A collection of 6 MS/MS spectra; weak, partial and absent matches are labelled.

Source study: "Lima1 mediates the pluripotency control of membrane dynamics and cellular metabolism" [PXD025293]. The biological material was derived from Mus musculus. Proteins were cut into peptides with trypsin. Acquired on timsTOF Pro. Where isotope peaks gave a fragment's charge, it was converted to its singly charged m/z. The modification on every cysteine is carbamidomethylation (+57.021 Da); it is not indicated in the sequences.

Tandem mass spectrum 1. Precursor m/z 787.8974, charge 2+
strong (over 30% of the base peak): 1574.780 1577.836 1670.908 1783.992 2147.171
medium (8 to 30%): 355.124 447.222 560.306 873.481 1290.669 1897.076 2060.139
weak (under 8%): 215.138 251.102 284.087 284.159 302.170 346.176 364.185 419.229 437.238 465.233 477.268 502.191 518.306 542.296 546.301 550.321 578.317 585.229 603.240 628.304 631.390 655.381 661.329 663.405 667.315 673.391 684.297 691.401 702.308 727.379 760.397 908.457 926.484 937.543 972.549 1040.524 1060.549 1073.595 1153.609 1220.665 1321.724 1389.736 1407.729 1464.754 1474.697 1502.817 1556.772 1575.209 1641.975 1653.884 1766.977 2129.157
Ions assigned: y4 546.301, y5 +D 661.329, y6 +V 760.397, y7 +L 873.481, y8 +V 972.549, y9 +T 1073.595, y10 +F 1220.665, b3 +EN(-nh3)G 284.087, b4 +A 355.124, b5 +F 502.191, b6 +T 603.240, b7 +V 702.308, b6-H2O 585.229, b7-H2O 684.297, precursor 1574.780
Ranked matches:
#1 EN(-nh3)GAFTVLVDHYVK [70%]

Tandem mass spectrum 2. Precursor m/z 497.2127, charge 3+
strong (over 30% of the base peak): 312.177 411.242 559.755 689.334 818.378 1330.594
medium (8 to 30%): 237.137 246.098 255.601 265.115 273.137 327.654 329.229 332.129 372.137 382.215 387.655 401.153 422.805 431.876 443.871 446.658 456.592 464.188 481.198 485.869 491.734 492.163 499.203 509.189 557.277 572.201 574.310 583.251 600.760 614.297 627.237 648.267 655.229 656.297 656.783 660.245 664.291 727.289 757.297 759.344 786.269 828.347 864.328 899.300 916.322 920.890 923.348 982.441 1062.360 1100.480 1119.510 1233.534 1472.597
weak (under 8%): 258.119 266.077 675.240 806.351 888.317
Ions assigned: y2 +HR 312.177, y3 +V 411.242, y4 +Y 574.310, y5 +D 689.334, y6 +E 818.378, y8++ +HY 559.755, y10+++ +PN 443.871, b3 +CPN 372.137, b4 +H 509.189, b6++ +YE 401.153, b7 +D 916.322, y4-NH3 557.277, y8-H2O 1100.480, y10-H2O++ 656.297, y10-NH3++ 656.783, b4-NH3 492.163, b4-H2O++ 246.098, b5-NH3 655.229, b7-NH3 899.300, b8-NH3 1062.360, a4 481.198, internal VH 237.137
Ranked matches:
#1 CPNHYEDYVHR [99%]
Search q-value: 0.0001 | Protein match: Probable ATP-dependent RNA helicase DDX46 (Ddx46, Q569Z5)

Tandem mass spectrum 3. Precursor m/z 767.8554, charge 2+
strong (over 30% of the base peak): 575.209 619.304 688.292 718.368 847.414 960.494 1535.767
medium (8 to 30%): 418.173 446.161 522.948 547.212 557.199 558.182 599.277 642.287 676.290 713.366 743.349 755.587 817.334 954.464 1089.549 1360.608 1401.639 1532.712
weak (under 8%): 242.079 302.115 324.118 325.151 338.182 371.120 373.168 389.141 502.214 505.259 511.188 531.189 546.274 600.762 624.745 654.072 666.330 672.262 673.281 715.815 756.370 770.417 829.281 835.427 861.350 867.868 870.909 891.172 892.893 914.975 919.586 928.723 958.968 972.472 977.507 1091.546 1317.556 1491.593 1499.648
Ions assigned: y5 505.259, y6 +N 619.304, y7 +V 718.368, y8 +E 847.414, y9 +L 960.494, y10 +E 1089.549, b4 446.161, b5 +E 575.209, b6 +L 688.292, b7 +E 817.334, b12 1317.556, b3-H2O 242.079, b5-H2O 557.199, a4 418.173, a5 547.212, internal DW 302.115
Ranked matches:
#1 SGDWELEVNGTEAK [99%]
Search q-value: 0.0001 | Protein match: Complement component 1 Q subcomponent-binding protein, mitochondrial (C1qbp, O35658)

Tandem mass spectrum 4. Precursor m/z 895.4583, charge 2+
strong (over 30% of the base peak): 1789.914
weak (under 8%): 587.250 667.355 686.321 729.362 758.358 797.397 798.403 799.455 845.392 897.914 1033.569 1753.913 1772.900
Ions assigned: y6 799.455, y8 +PH 1033.569, y13++ 797.397, b5 587.250, b6 +V 686.321, precursor 1789.914
Ranked matches:
#1 PVTCEVAPHHLFLNR [90%]
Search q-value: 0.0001 | Protein match: Multifunctional protein CAD (Cad, B2RQC6)

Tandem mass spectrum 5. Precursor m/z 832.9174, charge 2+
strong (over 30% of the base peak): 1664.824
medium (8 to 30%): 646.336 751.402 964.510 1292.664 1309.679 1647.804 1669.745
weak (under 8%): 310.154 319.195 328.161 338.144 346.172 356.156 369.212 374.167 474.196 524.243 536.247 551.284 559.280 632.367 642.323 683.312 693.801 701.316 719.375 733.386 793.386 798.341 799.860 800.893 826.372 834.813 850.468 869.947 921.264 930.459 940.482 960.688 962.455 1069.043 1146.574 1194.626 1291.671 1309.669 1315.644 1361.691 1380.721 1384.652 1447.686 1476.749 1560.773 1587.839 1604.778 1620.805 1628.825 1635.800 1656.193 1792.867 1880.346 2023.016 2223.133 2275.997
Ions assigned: -
Ranked matches: unassigned

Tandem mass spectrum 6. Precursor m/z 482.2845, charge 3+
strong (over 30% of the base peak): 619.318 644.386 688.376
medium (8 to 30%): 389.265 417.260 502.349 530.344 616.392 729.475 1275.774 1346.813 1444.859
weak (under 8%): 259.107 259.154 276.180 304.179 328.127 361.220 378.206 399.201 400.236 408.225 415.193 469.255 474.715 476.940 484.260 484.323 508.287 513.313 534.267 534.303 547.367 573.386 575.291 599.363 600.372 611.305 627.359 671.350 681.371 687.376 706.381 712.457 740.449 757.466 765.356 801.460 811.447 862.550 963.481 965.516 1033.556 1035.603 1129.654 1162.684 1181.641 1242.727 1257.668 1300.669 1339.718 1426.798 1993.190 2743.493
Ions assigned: y3 +SVR 361.220, y4 +F 508.287, y6 +PT(-h2o) 688.376, y7 +L 801.460, b2 +RF 304.179, b3 +I 417.260, b4 +L 530.344, b5 +N 644.386, b6 +L 757.466, y6-NH3 671.350, b3-NH3 400.236, b4-NH3 513.313, b5-NH3 627.359, b6-NH3 740.449, b9-NH3++ 534.303, a2 276.180, a3 389.265, a4 502.349, a5 616.392, a6 729.475, internal NLPT(-h2o) 408.225, internal PT(-h2o)FS 415.193
Ranked matches:
#1 RFILNLPT(-h2o)FSVR [90%]
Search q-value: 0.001 | Protein match: Proteasome subunit beta type-2 (Psmb2, Q9R1P3)